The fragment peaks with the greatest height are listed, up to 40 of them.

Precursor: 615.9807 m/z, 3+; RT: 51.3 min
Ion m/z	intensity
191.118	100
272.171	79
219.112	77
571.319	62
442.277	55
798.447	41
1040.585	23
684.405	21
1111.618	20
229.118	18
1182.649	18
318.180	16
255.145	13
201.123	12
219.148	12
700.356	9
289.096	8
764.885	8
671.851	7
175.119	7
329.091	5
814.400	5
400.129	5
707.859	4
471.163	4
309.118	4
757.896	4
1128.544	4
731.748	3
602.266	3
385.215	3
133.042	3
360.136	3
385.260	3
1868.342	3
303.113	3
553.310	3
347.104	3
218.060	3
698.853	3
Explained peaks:
175.12: y(1)+
272.17: y(2)+
385.26: y(3)+
442.28: y(4)+
571.32: y(5)+
684.41: y(6)+
798.45: y(7)+
1040.59: y(8)+
1111.62: y(9)+
1182.65: y(10)+
671.85: y(11)++
700.36: y(12)++
764.89: y(13)++
219.11: b(2)+
318.18: b(3)+
255.15: y(2)-NH3+
553.31: y(5)-H2O+
191.12: a(2)+
201.12: int. VE-CO
218.06: int. GC[Carbamidomethyl]
229.12: int. VE
289.10: int. GC[Carbamidomethyl]A
303.11: int. C[Carbamidomethyl]AA
329.09: int. EGC[Carbamidomethyl]-H2O
347.10: int. EGC[Carbamidomethyl]
360.14: int. GC[Carbamidomethyl]AA
133.04: Imm-C(cam)
ID: AFVEGC[Carbamidomethyl]AAK[GG]NLEGIPR (prob. 99%)
Elemental formula: C79H128N24O25S
Theoretical neutral mass: 1844.9203 Da
Mass error: -0.0 ppm
Intensity explained: 92%
Precursor neutral mass: 1844.920 Da
Residues the ladder does not order: A1-F2

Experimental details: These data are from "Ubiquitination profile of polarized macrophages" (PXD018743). Origin (species): Mus musculus. Conditions of this sample: material: macrophages; treatment: lipopolysaccharide; extract: K-ε-GG ubiquitin remnant peptide enrichment. Protease: trypsin. MS/MS on Q Exactive, fragmentation by HCD.